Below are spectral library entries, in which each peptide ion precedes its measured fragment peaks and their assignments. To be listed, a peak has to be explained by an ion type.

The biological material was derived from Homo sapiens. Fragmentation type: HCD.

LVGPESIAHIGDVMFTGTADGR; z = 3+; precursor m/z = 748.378
(185.164, 80) [a2+]
(213.159, 30) [b2+]
(227.103, 11) [PE internal]
(232.140, 45) [y2+]
(270.181, 7) [b3+]
(284.124, 10) [GPE internal]
(519.252, 10) [y5+]
(576.271, 46) [y6+]
(659.310, 11) [y7-H2O+]
(677.314, 70) [y7+]
(824.387, 44) [y8+]
(955.420, 18) [y9+]
(987.458, 13) [y19++]
(1006.504, 18) [b20++]
(1007.479, 13) [y20-NH3++]
(1015.983, 100) [y20++]
(1065.515, 13) [y21++]
(1226.549, 36) [y12+]
(1339.615, 13) [y13+]
P(correct): 99%

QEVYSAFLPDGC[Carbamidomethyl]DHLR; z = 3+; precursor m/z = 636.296
(136.075, 39) [immonium Y]
(175.119, 14) [y1+]
(185.092, 4) [PD-CO internal]
(213.086, 10) [PD internal]
(219.113, 4) [AF internal]
(229.118, 3) [EV internal]
(230.113, 4) [a2+]
(233.092, 4) [YS-H2O internal]
(240.097, 7) [b2-H2O+]
(251.102, 42) [YS internal]
(258.108, 10) [b2+]
(288.204, 7) [y2+]
(306.144, 17) [SAF internal]
(339.165, 4) [b3-H2O+]
(340.151, 8) [b3-NH3+]
(357.176, 8) [b3+]
(379.171, 8) [y6++]
(425.262, 23) [y3+]
(476.207, 6) [y8-H2O++]
(485.214, 59) [y8++]
(541.757, 10) [y9++]
(615.298, 3) [y10++]
(642.285, 4) [y11-NH3++]
(660.294, 13) [b6-H2O+]
(678.305, 4) [b6+]
(757.339, 33) [y6+]
(807.368, 18) [b7-H2O+]
(825.382, 8) [b7+]
(872.364, 18) [y7+]
(920.442, 4) [b8-H2O+]
(969.417, 100) [y8+]
(1082.505, 7) [y9+]
P(correct): 99%